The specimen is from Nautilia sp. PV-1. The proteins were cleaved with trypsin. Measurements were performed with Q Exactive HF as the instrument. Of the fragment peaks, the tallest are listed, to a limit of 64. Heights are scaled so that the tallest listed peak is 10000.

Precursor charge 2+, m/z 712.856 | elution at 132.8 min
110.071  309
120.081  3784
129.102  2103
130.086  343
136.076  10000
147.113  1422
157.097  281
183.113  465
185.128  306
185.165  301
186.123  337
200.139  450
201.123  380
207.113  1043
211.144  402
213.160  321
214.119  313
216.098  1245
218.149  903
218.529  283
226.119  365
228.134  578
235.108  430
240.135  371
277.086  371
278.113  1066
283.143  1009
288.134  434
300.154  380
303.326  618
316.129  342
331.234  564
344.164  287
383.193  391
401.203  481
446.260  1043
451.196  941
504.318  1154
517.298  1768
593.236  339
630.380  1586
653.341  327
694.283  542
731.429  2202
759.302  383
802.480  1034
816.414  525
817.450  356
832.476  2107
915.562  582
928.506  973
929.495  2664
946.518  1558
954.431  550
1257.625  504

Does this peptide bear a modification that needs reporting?
Yes, it carries cyclisation to pyroglutamate on the N-terminus.

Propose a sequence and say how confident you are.
1. (-17.03)-QGFYNTTIADIAK 99%

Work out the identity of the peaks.
120.081 [immonium F] | 129.102 [y1-H2O] | 130.086 [y1-NH3] | 136.076 [immonium Y] | 147.113 [y1] | 185.128 [internal-IA] | 200.139 [y2-H2O] | 201.123 [y2-NH3] | 216.098 [internal-NT] | 218.149 [y2] | 278.113 [internal-YN] | 288.134 [a3] | 300.154 [internal-IAD] | 316.129 [b3] | 331.234 [y3] | 401.203 [internal-TIAD] | 446.260 [y4] | 517.298 [y5] | 593.236 [b5] | 630.380 [y6] | 694.283 [b6] | 731.429 [y7] | 832.476 [y8] | 928.506 [y9-H2O] | 929.495 [y9-NH3] | 946.518 [y9]

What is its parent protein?
Transcriptional regulator, TetR family (NAMH_0571, B9L8M9, Nautilia profundicola), residues 34 to 46.

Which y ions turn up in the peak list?
y1, y2, y3, y4, y5, y6, y7, y8 and y9.

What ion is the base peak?
Ion immonium Y is the peak at m/z 136.076: the immonium ion of tyrosine.

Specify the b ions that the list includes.
b3, b5 and b6.